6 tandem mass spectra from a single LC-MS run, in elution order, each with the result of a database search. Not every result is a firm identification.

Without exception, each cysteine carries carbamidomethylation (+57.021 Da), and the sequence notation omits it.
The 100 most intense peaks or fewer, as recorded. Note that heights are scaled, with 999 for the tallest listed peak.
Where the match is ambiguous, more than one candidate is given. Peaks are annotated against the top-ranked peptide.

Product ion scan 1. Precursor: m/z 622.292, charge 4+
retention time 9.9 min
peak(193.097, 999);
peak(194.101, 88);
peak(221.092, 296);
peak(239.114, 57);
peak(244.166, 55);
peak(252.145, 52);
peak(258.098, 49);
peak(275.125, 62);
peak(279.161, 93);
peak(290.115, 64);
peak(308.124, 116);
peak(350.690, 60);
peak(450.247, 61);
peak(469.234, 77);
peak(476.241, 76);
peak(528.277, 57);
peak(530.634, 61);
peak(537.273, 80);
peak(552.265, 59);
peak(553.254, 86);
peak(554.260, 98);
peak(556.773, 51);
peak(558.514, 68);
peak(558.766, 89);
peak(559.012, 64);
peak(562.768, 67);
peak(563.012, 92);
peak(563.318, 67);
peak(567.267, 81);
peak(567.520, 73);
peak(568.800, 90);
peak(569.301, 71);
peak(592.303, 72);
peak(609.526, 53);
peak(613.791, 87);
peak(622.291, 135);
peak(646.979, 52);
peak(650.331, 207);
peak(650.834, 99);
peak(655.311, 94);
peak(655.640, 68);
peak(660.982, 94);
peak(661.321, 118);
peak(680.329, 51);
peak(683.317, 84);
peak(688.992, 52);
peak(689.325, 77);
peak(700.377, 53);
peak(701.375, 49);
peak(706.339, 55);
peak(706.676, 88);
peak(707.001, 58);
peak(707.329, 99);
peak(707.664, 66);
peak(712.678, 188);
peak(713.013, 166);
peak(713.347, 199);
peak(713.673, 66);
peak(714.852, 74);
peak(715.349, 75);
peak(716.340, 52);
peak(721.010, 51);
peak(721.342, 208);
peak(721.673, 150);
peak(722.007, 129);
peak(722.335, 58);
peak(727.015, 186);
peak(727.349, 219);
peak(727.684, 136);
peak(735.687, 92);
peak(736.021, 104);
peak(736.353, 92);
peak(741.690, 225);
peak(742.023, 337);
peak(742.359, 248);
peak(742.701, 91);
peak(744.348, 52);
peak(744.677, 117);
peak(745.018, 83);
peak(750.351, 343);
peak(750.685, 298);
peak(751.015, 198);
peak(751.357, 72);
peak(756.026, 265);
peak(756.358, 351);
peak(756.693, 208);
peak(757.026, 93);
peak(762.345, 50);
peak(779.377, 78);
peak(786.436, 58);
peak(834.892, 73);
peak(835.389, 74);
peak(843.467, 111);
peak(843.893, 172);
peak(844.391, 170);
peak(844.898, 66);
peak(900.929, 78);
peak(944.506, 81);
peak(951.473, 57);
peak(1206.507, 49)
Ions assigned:
193.10  a2
194.10  a2 13C
221.09  b2
290.12  b3-H2O
308.12  b3
350.69  y6^2+
476.24  y8^2+
563.32  y5
568.80  y10^2+
569.30  y10^2+ 13C
650.33  y11^2+
650.83  y11^2+ 13C
700.38  y6
701.38  y6 13C
706.34  y12-NH3^2+
714.85  y12^2+
715.35  y12^2+ 13C
750.35  PTHREE internal
751.36  PTHREE internal 13C
779.38  y13^2+
834.89  y14-H2O^2+
835.39  y14-H2O^2+ 13C
843.89  y14^2+
844.39  y14^2+ 13C
844.90  y14^2+ 13C2
951.47  y8
ID: GYSPTHREEEYGKNHHNSSKK with an M+1 precursor, probability 75%; alternatively GYSPTHR[Deamidated]EEEYGKNHHNSSKK, probability 15%

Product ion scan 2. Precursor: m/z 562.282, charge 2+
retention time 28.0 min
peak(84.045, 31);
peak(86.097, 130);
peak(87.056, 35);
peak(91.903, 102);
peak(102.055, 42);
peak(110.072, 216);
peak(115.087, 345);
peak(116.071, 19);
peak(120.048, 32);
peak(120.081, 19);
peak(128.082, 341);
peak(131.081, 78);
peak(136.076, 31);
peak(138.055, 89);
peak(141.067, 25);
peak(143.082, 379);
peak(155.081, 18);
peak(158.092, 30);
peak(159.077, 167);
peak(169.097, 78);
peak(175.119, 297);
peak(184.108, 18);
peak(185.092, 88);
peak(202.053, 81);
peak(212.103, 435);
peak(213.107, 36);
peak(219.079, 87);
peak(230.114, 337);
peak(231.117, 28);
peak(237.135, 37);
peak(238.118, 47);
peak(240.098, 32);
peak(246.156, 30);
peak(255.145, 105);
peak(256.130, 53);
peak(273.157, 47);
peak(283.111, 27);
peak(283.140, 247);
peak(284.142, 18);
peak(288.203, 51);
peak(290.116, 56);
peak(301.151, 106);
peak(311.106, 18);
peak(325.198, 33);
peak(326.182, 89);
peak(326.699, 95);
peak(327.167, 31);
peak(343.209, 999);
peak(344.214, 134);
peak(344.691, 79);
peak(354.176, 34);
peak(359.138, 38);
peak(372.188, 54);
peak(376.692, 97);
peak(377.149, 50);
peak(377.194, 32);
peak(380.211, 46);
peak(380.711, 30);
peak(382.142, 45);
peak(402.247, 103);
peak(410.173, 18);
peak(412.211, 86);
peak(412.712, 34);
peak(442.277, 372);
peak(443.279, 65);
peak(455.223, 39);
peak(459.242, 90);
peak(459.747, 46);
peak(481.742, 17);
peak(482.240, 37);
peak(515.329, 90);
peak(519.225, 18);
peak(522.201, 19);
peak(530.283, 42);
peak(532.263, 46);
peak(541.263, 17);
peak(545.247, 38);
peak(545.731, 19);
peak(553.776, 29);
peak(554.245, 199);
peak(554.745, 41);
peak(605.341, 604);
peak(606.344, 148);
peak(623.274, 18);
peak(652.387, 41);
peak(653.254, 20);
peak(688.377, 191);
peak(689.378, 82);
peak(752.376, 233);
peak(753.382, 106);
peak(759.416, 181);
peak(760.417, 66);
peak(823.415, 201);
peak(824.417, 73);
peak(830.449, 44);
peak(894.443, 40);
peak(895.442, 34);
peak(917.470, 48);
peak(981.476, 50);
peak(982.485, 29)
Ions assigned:
115.09  a2
131.08  AS-CO internal
136.08  Imm-Y
141.07  AS-H2O internal
143.08  b2
158.09  y1-NH3
159.08  AS internal
169.10  PA internal
175.12  y1
212.10  b3-H2O
213.11  b3-H2O 13C
219.08  AM[Oxidation] internal
230.11  b3
231.12  b3 13C
246.16  y2
273.16  a4
283.11  M[Oxidation]Y-CO internal
283.14  b4-H2O
284.14  b4-H2O 13C
290.12  AAM[Oxidation] internal
301.15  b4
311.11  M[Oxidation]Y internal
325.20  y3-H2O
326.18  y3-NH3
343.21  y3
344.21  y3 13C
344.69  y6-CH4SO^2+
354.18  b5-H2O
372.19  b5
376.69  y6^2+
377.15  SAAM[Oxidation] internal
377.19  y6^2+ 13C
380.21  y7-CH4SO^2+
380.71  y7-CH4SO^2+ 13C
382.14  AM[Oxidation]Y internal
410.17  M[Oxidation]YV internal
412.21  y7^2+
412.71  y7^2+ 13C
442.28  y4
443.28  y4 13C
455.22  b6-CH4SO
482.24  y9-H2O^2+
519.23  b6
530.28  precursor-CH4SO^2+
605.34  y5
606.34  y5 13C
688.38  y6-CH4SO
689.38  y6-CH4SO 13C
752.38  y6
753.38  y6 13C
759.42  y7-CH4SO
760.42  y7-CH4SO 13C
823.42  y7
824.42  y7 13C
830.45  y8-CH4SO
894.44  y8
895.44  y8 13C
981.48  y9
982.49  y9 13C
ID: AASAAM[Oxidation]YVPAR, probability 99%

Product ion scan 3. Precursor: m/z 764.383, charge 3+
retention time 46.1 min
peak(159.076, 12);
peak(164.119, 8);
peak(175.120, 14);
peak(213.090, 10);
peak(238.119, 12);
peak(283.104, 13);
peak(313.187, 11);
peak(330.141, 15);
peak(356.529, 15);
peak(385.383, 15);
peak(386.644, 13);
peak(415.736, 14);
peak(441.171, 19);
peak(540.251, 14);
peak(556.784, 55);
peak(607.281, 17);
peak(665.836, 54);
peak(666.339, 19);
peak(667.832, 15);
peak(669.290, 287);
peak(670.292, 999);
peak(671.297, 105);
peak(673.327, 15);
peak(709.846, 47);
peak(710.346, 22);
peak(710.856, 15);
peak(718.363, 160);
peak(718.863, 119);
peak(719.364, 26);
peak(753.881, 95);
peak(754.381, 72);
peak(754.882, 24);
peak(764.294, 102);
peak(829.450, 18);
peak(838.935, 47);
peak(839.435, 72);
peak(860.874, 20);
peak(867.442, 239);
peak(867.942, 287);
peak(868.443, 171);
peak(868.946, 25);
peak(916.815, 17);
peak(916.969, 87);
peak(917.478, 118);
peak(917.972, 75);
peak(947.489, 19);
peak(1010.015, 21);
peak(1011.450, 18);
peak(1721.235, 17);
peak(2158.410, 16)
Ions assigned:
159.08  b2
175.12  y1
330.14  b4
441.17  b5-H2O
540.25  b6-H2O
556.78  y10^2+
709.85  y13-NH3^2+
710.35  y13-NH3^2+ 13C
718.36  y13^2+
718.86  y13^2+ 13C
719.36  y13^2+ 13C2
753.88  y14^2+
754.38  y14^2+ 13C
754.88  y14^2+ 13C2
829.45  y7
838.94  y16^2+
839.44  y16^2+ 13C
867.44  y17^2+
867.94  y17^2+ 13C
868.44  y17^2+ 13C2
868.95  y17^2+ 13C3
916.97  y18^2+
917.48  y18^2+ 13C
917.97  y18^2+ 13C2
1010.02  y20^2+
ID: SANGQ[Deamidated]VGGLAPPEPADRPCAGLR, probability 70%; alternatively SANGQVGGLAPPEPADRPCAGLR with an M+1 precursor, probability 25%
Deamidation and a 13C precursor both add about 1 Da.

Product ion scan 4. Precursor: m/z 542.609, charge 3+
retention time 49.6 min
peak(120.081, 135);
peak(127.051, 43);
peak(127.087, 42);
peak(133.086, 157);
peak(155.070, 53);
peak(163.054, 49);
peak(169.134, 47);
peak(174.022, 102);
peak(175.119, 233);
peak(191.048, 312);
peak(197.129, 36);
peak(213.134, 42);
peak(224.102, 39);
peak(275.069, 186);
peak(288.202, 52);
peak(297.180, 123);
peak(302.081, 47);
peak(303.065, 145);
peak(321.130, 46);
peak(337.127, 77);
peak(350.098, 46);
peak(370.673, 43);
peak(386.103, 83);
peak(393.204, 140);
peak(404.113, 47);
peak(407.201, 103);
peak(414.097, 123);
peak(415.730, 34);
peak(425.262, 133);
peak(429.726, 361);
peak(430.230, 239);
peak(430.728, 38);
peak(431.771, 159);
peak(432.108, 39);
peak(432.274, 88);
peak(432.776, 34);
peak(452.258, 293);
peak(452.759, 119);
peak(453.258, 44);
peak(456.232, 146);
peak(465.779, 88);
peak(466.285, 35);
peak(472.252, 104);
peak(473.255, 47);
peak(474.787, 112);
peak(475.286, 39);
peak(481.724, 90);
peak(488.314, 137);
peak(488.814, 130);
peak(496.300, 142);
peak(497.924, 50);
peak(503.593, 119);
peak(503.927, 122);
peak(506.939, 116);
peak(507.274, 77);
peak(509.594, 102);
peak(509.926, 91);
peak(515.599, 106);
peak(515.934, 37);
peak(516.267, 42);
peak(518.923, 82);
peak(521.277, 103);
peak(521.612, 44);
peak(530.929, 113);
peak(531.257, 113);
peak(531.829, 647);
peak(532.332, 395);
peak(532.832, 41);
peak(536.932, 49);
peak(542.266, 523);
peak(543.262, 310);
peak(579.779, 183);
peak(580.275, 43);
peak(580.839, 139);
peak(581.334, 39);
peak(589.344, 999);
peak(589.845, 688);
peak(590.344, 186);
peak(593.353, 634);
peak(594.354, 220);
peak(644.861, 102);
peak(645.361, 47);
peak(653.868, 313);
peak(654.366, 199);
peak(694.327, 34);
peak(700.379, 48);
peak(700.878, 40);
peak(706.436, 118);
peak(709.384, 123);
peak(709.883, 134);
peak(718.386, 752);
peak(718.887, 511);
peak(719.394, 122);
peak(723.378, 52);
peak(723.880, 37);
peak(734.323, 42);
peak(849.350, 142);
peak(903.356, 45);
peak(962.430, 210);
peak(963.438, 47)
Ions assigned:
163.05  a1
175.12  y1
191.05  b1
213.13  y3^2+
288.20  y2
297.18  y5^2+
302.08  b2-H2O
425.26  y3
431.77  y7^2+
432.27  y7^2+ 13C
432.78  y7^2+ 13C2
472.25  DSIR internal
473.26  DSIR internal 13C
488.31  y8^2+
488.81  y8^2+ 13C
496.30  y4
521.28  precursor-CH4SO^3+
521.61  precursor-CH4SO^3+ 13C
531.83  y9^2+
532.33  y9^2+ 13C
532.83  y9^2+ 13C2
536.93  precursor-NH3^3+
589.34  y10^2+
589.85  y10^2+ 13C
590.34  y10^2+ 13C2
593.35  y5
594.35  y5 13C
644.86  y11-H2O^2+
645.36  y11-H2O^2+ 13C
653.87  y11^2+
654.37  y11^2+ 13C
706.44  y6
709.38  y12-H2O^2+
709.88  y12-H2O^2+ 13C
718.39  y12^2+
718.89  y12^2+ 13C
719.39  y12^2+ 13C2
903.36  b7-NH3
ID: [Carbamyl]-M[Oxidation]EEDSIRLPAHLR, probability 99%

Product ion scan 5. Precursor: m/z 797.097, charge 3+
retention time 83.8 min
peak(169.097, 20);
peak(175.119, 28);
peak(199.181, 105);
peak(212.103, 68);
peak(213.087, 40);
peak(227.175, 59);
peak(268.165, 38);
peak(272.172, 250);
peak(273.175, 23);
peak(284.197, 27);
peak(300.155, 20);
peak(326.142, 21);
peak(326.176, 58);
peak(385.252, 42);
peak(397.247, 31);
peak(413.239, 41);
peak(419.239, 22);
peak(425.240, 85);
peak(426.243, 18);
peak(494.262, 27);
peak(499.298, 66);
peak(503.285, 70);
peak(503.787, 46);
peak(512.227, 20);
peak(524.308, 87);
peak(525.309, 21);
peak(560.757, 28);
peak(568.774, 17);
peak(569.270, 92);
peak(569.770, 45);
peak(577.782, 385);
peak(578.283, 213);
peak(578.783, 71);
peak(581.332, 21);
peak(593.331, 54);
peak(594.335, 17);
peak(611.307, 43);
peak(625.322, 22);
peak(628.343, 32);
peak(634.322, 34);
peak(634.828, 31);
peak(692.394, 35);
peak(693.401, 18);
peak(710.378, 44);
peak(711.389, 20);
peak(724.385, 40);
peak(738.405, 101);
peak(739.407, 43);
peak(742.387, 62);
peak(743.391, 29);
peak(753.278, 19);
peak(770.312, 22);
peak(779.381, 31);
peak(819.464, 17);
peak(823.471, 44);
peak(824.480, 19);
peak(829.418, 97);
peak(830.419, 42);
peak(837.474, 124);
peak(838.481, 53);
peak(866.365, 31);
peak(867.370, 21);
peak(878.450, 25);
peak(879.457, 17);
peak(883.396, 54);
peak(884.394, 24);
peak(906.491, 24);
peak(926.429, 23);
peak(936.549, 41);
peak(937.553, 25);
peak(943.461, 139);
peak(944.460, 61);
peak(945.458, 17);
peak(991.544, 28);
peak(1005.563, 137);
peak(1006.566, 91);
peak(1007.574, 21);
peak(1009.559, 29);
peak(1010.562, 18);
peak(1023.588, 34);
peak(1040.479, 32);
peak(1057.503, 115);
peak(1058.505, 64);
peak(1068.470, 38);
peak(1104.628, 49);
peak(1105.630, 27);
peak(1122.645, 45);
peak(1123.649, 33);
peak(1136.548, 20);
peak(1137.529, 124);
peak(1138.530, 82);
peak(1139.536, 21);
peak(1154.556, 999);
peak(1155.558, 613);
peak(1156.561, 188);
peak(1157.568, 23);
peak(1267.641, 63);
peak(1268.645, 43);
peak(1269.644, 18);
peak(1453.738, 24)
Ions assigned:
175.12  y1
199.18  a2
212.10  PN internal
213.09  PD internal
227.18  b2
272.17  y2
273.18  y2 13C
284.20  b3
300.16  IGE internal
385.25  y3
397.25  SVIP internal
413.24  b4
425.24  PDLV internal
426.24  PDLV internal 13C
499.30  y4
524.31  PDLVV internal
525.31  PDLVV internal 13C
568.77  y10-H2O^2+
569.27  y10-NH3^2+
569.77  y10-NH3^2+ 13C
577.78  y10^2+
578.28  y10^2+ 13C
578.78  y10^2+ 13C2
625.32  b6
628.34  y5
634.32  y11^2+
634.83  y11^2+ 13C
738.41  b7
739.41  b7 13C
742.39  y6
743.39  y6 13C
819.46  b8-H2O
829.42  y7
830.42  y7 13C
837.47  b8
838.48  b8 13C
926.43  y8-NH3
936.55  b9
937.55  b9 13C
943.46  y8
944.46  y8 13C
945.46  y8 13C2
1005.56  b10-H2O
1006.57  b10-H2O 13C
1007.57  b10-H2O 13C2
1040.48  y9-NH3
1057.50  y9
1058.51  y9 13C
1104.63  b11-H2O
1105.63  b11-H2O 13C
1122.65  b11
1123.65  b11 13C
1136.55  y10-H2O
1137.53  y10-NH3
1138.53  y10-NH3 13C
1139.54  y10-NH3 13C2
1154.56  y10
1155.56  y10 13C
1156.56  y10 13C2
1157.57  y10 13C3
1267.64  y11
1268.65  y11 13C
1269.64  y11 13C2
1453.74  y13
ID: LIGEPDLVVSVIPNNSNENIPR, probability 99%

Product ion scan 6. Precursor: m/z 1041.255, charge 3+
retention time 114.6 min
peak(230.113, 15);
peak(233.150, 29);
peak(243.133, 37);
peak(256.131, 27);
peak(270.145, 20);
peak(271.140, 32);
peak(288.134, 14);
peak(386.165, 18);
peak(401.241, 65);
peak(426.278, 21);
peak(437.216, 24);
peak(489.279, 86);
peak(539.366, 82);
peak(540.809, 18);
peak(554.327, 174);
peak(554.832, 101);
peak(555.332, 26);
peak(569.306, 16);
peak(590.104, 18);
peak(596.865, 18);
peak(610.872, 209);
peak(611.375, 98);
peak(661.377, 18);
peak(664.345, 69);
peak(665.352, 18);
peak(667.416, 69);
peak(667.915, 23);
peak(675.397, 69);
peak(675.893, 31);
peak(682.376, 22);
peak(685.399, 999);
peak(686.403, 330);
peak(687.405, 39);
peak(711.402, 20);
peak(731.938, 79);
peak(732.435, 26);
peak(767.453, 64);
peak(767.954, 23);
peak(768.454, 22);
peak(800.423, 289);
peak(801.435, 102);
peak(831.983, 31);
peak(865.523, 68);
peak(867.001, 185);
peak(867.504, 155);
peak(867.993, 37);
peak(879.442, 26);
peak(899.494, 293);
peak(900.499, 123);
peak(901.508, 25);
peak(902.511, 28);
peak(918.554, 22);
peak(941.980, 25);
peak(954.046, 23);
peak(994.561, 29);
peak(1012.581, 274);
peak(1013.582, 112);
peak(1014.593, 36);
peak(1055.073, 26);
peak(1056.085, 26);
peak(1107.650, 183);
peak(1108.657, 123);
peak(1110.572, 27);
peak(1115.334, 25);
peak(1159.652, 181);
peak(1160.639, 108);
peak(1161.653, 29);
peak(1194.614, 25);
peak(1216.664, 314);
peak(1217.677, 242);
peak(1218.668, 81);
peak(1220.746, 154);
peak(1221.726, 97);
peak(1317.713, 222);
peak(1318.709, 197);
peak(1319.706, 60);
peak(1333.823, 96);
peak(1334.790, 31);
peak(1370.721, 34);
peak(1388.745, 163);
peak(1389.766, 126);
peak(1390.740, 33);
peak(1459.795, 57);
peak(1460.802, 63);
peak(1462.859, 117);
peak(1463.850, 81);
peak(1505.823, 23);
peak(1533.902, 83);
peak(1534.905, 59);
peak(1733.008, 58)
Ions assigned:
230.11  GTA internal
243.13  LE internal
256.13  PGT internal
271.14  AQA internal
489.28  y4
539.37  b5
554.33  b11^2+
554.83  b11^2+ 13C
555.33  b11^2+ 13C2
610.87  b12^2+
611.38  b12^2+ 13C
667.42  b13^2+
667.92  b13^2+ 13C
685.40  y6
686.40  y6 13C
687.41  y6 13C2
731.94  b14^2+
732.44  b14^2+ 13C
767.45  b15^2+
767.95  b15^2+ 13C
768.45  b15^2+ 13C2
800.42  y7
865.52  b9
867.00  b17^2+
867.50  b17^2+ 13C
899.49  y8
900.50  y8 13C
901.51  y8 13C2
902.51  b18^2+
994.56  y9-H2O
1012.58  y9
1013.58  y9 13C
1014.59  y9 13C2
1055.07  b21^2+
1107.65  b11
1108.66  b11 13C
1159.65  y10
1216.66  y11
1217.68  y11 13C
1220.75  b12
1317.71  y12
1318.71  y12 13C
1319.71  y12 13C2
1333.82  b13
1370.72  y13-H2O
1388.75  y13
1459.80  y14
1460.80  y14 13C
1462.86  b14
1463.85  b14 13C
1533.90  b15
1534.91  b15 13C
1733.01  b17
ID: IGLVRPGTALELLEAQAATGFIVDPVSNLR with an M+1 precursor, probability 90%

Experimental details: The sample was taken from Homo sapiens. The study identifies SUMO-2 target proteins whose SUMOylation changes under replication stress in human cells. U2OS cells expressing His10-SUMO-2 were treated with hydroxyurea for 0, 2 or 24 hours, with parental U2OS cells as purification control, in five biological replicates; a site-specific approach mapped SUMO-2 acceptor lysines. Cleaved with trypsin. Fragmentation was done with HCD.